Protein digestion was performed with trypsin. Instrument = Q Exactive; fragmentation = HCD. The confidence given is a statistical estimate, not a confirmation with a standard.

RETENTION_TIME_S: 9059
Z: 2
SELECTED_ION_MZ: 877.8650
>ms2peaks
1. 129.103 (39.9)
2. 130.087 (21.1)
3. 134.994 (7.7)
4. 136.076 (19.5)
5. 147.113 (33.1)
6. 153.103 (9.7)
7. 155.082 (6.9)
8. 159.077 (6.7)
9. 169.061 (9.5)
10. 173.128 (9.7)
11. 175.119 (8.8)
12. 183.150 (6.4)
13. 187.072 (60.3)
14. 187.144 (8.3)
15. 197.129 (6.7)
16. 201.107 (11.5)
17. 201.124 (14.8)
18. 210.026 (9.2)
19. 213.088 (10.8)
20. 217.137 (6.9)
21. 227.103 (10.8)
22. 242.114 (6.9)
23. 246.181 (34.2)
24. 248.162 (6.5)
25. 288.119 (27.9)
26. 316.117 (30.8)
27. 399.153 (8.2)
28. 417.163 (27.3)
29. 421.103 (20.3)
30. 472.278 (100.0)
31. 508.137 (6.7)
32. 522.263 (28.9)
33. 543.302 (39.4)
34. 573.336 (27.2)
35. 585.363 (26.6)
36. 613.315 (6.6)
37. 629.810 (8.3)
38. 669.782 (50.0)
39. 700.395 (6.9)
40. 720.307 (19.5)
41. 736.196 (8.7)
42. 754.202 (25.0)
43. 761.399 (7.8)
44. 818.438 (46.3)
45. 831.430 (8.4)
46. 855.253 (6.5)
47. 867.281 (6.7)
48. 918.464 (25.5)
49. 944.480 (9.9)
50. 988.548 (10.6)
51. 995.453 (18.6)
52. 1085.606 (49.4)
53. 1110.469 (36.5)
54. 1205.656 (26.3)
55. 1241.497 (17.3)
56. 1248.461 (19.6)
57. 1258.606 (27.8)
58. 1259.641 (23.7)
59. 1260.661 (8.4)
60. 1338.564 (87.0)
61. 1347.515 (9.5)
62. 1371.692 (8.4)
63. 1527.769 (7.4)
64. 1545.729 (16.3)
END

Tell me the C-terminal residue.
It is lysine (K).

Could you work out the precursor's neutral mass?
Mass (neutral) 1753.715 Da, computed as (m/z − 1.00728) × 2.

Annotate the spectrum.
y1 +K 147.113
y2 +V 246.181
y4 +PE 472.278
y5 +L 585.363
y6 +D 700.395
y10 1241.497
y11 +P 1338.564
y11^2 669.782
y12^2 +T 720.307
b2 +[+42.0106]-SG 187.072
b3 +E 316.117
b4 +T 417.163
y1-H2O 129.103
y1-NH3 130.087
b2-H2O 169.061
b4-H2O 399.153
a2 159.077
a3 288.119
int(PE) 227.103

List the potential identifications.
[+42.0106]-SGETPM[+15.9949]C[+57.0215]SM[+15.9949]DLPEVK
Est. probability: 85%
Also possible: [+42.0106]-SGETP[+15.9949]M[+15.9949]C[+57.0215]SMDLPEVK (prob. 15%)
Too few site-determining ions to place the modification firmly.

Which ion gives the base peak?
The ion observed at m/z 472.278 is y4. It represents the last 4 residues (PEVK), charge 1+.